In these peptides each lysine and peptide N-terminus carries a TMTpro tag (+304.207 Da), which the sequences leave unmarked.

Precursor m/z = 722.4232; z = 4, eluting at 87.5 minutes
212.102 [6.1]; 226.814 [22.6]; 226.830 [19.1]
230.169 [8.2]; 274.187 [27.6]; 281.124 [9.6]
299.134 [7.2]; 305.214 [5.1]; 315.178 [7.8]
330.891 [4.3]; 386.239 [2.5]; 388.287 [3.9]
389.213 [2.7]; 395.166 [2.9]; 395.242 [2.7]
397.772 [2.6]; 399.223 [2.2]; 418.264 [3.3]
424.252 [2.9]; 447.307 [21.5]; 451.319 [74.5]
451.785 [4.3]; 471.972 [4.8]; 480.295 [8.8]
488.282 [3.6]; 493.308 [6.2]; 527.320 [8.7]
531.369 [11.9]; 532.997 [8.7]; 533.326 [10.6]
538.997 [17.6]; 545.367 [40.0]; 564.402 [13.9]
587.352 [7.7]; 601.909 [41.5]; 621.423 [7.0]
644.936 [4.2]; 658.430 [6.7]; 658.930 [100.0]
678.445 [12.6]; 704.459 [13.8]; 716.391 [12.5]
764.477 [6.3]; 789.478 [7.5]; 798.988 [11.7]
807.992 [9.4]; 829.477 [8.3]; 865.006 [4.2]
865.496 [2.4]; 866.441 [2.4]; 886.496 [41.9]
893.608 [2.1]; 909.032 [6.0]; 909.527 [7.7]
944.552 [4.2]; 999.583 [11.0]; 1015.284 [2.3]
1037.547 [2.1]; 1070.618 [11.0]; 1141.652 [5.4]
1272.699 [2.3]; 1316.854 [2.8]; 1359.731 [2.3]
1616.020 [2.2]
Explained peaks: 658.930 b7^2+, 886.496 y8, 601.909 b6^2+, 545.367 b5^2+, 274.187 y2, 447.307 b3^2+, 716.391 y6, 798.988 b10-H2O^2+, 999.583 y9, 1070.618 y10, 281.124 PNS-H2O internal, 807.992 b10^2+, 829.477 y7, 587.352 y5, 909.527 b12^2+ M+1, 299.134 PNS internal, 764.477 b9^2+, 212.102 NP internal, 909.032 b12^2+, 1141.652 y11, 305.214 cleaved tag, 865.006 b11-NH3^2+, 944.552 b13^2+, 488.282 y4, 424.252 PVIN internal, 1316.854 b7, 389.213 y3, 397.772 b2^2+, 1272.699 y12, 1359.731 y13, 399.223 GIEV internal, 893.608 b3
Best match: GKVPVINPNSMAALGIEVVDVR, confident, 99%
Modifications: only the fixed ones; Calculated monoisotopic mass: 2885.6658 Da; Precursor mass error: -0.7 ppm; Matched intensity: 58%; Backbone bonds with an ion: 17 of 21; Precursor neutral mass: 2885.664 Da

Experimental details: The peptides result from digestion with trypsin. Instrument = Orbitrap Fusion Lumos.